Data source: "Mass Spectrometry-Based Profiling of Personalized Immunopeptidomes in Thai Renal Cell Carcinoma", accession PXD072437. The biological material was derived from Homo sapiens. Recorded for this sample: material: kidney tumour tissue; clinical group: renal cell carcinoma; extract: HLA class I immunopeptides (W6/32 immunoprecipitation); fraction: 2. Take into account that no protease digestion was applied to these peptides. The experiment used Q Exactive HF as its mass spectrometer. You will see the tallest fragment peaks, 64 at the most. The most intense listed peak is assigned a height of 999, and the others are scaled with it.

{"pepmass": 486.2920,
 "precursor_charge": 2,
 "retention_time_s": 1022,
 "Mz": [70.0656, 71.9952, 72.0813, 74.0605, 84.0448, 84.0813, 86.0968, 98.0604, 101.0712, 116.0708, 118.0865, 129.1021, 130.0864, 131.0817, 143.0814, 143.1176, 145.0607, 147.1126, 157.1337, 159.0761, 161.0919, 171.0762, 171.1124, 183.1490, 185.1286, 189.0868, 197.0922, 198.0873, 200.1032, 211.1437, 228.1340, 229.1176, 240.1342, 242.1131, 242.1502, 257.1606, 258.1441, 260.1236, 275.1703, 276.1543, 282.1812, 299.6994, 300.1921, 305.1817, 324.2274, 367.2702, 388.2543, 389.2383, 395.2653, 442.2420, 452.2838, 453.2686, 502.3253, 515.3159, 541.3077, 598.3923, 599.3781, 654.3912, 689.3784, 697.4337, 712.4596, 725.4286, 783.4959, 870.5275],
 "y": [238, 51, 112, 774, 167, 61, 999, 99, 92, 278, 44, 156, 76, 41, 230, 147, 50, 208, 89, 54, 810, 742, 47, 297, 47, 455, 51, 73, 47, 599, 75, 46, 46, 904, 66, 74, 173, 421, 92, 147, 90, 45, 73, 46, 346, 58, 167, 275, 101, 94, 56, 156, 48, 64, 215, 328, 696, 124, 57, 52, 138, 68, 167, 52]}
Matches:
1. TSAIPLLEK (0.70)
2. something else (0.30)
Measured neutral mass: 970.569 Da
Annotated peaks: 147.1126 is y1; 276.1543 is y2; 389.2383 is y3; 502.3253 is y4; 599.3781 is y5; 300.1921 is y5(2+); 712.4596 is y6; 783.4959 is y7; 870.5275 is y8; 189.0868 is b2; 260.1236 is b3; 129.1021 is y1-H2O; 130.0864 is y1-NH3; 258.1441 is y2-H2O; 171.0762 is b2-H2O; 242.1131 is b3-H2O; 74.0605 is a1; 161.0919 is a2; 131.0817 is internal SA-CO; 157.1337 is internal AI-CO; 159.0761 is internal SA; 183.1490 is internal IP-CO; 185.1286 is internal AI; 211.1437 is internal IP; 282.1812 is internal AIP; 324.2274 is internal IPL; 395.2653 is internal AIPL; 453.2686 is internal PLLE; 70.0656 is P immonium; 84.0448 is E-H2O immonium; 84.0813 is K-NH3 immonium; 86.0968 is L/I immonium